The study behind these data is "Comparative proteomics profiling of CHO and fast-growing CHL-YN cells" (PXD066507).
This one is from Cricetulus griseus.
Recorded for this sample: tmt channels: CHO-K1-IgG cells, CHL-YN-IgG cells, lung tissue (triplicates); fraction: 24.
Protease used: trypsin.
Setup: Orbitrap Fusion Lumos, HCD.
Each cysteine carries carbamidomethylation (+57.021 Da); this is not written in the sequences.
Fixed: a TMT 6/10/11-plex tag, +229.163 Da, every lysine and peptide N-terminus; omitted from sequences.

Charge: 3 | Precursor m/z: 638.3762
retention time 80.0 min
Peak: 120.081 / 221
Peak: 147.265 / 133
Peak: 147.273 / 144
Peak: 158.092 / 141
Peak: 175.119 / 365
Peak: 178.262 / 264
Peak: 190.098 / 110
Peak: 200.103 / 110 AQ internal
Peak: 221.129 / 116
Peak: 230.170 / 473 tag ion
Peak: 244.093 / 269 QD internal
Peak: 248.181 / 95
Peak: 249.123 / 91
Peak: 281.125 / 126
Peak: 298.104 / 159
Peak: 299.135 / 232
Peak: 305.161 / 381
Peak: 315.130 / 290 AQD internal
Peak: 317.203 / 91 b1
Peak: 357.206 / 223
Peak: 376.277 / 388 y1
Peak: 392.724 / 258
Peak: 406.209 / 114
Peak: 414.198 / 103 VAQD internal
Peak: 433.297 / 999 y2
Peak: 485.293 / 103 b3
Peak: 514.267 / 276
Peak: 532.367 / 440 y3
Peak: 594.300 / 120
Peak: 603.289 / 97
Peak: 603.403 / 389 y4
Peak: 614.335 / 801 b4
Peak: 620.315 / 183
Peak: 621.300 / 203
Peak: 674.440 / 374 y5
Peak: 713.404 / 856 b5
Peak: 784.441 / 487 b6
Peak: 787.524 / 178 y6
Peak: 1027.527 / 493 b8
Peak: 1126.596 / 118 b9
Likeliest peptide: SPAEVAQDVLAAVGK
Probability correct: 0.99
Formula: C79[13C]8H147N19[15N]2O26; Error: +1.7 ppm; Intensity explained: 63%; Bonds covered: 12 of 14; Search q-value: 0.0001; Measured neutral mass: 1912.107 Da; Residues the ladder does not order: P2-A3, Q7-D8